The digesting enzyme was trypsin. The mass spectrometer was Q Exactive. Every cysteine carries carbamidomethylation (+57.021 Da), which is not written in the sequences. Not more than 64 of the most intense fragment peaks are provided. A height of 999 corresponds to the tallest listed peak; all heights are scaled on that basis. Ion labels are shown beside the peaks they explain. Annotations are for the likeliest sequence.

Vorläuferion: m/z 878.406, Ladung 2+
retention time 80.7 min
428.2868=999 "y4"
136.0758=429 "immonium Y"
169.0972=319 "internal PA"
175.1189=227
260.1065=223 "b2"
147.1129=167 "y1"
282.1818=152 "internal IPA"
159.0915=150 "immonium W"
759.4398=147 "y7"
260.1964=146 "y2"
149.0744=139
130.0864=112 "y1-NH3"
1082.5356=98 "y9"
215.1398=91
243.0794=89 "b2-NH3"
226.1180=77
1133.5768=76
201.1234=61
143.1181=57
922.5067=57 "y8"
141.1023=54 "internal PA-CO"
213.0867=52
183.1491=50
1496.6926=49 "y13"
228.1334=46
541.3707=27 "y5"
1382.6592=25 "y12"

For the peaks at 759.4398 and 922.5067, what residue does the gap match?
A difference of 163.0669 is observed; it matches tyrosine (Y), residue mass 163.0633.

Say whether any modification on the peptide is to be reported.
Yes; oxidation on M10.

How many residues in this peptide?
It contains 15 residues.

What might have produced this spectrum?
MQNGGWCYAM[Oxidation]IPAIK
Chance of being right: 0.99
Could also be: -

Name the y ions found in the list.
y1, y2, y4, y5, y7, y8, y9, y12 and y13.